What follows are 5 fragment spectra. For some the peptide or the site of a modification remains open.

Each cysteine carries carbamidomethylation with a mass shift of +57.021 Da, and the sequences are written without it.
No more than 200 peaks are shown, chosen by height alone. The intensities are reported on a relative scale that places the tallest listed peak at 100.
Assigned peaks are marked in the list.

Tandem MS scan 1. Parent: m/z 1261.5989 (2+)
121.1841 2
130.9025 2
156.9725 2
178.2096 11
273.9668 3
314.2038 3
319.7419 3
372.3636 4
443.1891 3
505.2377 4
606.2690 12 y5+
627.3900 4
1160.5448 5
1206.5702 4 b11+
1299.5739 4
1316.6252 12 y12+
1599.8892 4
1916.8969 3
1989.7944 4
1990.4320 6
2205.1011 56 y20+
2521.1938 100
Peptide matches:
- SDDPNRPLPVDQPAVVTDGMENR: possible

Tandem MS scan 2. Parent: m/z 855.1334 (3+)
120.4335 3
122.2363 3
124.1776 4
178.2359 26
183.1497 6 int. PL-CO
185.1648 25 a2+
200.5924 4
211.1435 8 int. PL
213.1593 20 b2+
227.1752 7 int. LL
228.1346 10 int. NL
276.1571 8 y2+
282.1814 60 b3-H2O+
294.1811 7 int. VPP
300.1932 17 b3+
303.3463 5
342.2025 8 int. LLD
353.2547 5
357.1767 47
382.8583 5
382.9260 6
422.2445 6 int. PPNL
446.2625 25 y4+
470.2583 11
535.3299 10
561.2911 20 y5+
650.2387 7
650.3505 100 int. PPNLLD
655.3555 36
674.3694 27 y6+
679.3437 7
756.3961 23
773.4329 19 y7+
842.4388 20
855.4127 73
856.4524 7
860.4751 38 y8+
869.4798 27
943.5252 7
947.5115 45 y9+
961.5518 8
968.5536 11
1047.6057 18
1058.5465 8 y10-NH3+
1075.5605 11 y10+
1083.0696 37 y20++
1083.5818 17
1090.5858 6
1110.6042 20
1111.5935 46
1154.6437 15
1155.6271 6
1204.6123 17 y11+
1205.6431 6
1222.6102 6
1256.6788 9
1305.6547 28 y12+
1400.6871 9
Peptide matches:
- LVSVPPNLLDPLTEQSSVIDGLEK: confident

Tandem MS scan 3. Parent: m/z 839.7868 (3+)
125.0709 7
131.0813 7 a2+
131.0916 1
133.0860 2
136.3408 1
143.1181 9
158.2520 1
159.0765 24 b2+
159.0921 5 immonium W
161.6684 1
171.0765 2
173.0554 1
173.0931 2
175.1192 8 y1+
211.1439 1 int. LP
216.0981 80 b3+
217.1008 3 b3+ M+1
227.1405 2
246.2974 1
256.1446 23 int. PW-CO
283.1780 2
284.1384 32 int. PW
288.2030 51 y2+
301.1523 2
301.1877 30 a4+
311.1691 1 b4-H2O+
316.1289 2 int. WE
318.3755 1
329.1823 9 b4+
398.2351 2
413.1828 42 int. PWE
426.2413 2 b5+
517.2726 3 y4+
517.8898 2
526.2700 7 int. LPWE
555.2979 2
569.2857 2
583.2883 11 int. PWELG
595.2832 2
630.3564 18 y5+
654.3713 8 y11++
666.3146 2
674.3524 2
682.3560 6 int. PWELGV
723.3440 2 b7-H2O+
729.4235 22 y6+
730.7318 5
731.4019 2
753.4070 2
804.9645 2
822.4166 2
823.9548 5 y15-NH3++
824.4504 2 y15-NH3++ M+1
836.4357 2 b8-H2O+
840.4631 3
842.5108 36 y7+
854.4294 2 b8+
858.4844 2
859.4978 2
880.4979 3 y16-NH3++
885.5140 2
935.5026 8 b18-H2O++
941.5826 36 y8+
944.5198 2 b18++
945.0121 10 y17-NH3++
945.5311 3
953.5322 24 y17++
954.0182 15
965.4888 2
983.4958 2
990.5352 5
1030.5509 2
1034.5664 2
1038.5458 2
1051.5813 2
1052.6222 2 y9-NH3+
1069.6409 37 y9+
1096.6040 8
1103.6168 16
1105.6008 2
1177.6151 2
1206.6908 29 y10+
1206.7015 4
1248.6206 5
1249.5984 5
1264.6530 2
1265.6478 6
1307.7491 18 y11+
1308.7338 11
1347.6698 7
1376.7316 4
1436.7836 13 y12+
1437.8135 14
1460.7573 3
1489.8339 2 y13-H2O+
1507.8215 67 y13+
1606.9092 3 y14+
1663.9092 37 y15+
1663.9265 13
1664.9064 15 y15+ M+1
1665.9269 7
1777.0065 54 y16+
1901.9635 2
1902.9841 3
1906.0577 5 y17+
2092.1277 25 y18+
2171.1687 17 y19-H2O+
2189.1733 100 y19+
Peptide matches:
- SAGLPWELGVAETHQVLVLNDLR: confident

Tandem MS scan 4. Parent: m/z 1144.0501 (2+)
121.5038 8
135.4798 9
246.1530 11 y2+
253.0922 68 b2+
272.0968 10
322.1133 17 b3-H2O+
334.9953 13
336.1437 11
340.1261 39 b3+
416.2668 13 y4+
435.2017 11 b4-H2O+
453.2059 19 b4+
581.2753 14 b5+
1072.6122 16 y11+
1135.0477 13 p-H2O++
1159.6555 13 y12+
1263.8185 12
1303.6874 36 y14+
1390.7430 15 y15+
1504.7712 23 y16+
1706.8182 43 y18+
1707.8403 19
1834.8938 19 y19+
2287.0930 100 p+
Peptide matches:
- DHSLQSDNSGSSGSSVLNVLGAR: confident

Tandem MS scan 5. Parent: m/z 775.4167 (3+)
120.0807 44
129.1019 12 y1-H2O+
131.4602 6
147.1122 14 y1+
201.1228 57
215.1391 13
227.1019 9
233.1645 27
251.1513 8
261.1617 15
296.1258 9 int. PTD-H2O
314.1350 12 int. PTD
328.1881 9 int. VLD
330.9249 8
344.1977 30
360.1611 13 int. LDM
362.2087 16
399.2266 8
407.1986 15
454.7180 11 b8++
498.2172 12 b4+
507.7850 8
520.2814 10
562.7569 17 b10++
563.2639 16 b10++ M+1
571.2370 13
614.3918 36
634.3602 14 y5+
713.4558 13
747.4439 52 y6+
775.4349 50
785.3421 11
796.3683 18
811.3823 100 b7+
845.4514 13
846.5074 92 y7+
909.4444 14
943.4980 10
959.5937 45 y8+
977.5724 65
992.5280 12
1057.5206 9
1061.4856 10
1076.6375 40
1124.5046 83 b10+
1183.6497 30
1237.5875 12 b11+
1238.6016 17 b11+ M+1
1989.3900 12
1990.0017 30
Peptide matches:
- NM[+15.9949]VHLAEPTDLQLVLDMIKK: confident

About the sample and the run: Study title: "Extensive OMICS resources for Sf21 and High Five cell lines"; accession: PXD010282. Species listed for the study: Spodoptera frugiperda and Trichoplusia ni. The proteins were cleaved with trypsin. Note that fragments of known charge are reported as if singly charged.